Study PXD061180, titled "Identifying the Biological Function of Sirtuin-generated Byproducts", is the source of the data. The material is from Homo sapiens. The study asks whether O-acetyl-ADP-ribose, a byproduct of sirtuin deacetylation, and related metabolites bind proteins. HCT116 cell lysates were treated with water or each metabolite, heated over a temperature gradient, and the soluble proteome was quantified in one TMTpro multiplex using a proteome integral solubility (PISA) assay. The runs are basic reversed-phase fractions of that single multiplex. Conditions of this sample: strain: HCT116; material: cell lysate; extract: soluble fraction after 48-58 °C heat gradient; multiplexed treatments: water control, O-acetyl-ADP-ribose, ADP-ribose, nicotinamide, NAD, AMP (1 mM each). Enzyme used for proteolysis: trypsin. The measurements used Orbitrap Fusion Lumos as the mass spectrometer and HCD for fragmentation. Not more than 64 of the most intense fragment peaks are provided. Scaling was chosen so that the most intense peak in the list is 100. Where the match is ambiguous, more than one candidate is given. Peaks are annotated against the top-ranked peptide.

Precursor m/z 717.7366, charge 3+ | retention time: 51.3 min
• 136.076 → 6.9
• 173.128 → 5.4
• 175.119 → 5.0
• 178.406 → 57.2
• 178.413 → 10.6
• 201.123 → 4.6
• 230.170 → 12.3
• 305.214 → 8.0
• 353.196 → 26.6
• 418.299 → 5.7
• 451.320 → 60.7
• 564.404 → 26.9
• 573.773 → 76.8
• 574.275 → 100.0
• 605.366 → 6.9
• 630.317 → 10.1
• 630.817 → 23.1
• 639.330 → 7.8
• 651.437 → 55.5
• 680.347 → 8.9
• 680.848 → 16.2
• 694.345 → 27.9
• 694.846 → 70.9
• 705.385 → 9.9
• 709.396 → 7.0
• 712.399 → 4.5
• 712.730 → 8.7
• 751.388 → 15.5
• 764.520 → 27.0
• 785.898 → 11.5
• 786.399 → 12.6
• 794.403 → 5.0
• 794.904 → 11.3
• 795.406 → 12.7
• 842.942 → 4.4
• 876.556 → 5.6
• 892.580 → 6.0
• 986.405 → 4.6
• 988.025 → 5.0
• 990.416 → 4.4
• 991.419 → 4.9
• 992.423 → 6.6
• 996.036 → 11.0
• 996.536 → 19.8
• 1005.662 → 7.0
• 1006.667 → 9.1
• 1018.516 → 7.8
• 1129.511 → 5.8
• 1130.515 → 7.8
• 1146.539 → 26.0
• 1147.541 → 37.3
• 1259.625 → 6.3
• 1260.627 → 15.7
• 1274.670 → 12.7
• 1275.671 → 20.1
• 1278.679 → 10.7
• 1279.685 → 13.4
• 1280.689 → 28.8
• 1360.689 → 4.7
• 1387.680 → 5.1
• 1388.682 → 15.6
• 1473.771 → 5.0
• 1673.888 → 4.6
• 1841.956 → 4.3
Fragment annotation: [(136.076, "immonium Y"), (305.214, "intact tag"), (353.196, "b3^2+"), (451.320, "y1"), (564.404, "y2"), (573.773, "b6^2+"), (574.275, "b6^2+ isotope"), (630.317, "b7^2+"), (651.437, "y3"), (694.345, "b8^2+"), (705.385, "b3"), (764.520, "y4"), (794.403, "b10^2+"), (892.580, "y5"), (1005.662, "y6"), (1129.511, "b6-NH3"), (1130.515, "b6-NH3 isotope"), (1146.539, "b6"), (1259.625, "b7"), (1387.680, "b8")]
Putative IDs:
#1 (+304.21)-REDYYDIQLSIK(+304.21) 0.99
PTMs: a TMTpro tag on the N-terminus and a TMTpro tag on K12
Formula: C85[13C]14H157N19[15N]4O29
Theoretical neutral mass: 2150.1869 Da
Precursor mass error: +0.5 ppm
Precursor neutral mass: 2150.188 Da
Stretches of unproven order: R1-D3, Y4-D6